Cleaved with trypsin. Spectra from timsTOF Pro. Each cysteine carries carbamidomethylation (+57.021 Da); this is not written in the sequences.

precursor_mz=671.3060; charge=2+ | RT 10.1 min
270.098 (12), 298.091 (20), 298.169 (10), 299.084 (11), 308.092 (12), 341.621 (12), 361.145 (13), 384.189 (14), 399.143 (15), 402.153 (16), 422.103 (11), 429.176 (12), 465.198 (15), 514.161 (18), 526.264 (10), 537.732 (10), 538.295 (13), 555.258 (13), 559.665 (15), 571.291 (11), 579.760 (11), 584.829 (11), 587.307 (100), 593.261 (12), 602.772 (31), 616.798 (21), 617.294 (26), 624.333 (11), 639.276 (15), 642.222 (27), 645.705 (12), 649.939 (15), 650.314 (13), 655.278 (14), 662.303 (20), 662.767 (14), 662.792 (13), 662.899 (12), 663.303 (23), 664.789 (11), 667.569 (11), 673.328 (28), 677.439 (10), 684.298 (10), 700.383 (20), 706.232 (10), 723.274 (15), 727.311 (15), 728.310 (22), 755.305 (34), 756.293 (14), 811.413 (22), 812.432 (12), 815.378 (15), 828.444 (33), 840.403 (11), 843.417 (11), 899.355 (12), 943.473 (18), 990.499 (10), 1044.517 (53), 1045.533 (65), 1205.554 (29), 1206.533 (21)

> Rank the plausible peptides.
HCTDQIPLSDR (prob. 0.99)

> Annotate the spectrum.
587.307 = y5+, 700.383 = y6+, 828.444 = y7+, 943.473 = y8+, 1044.517 = y9+, 602.772 = y10++, 298.091 = b2+, 399.143 = b3+, 514.161 = b4+, 642.222 = b5+, 755.305 = b6+, 811.413 = y7-NH3+, 270.098 = a2+, 727.311 = a6+, 662.303 = precursor-H2O++, 662.792 = precursor-NH3++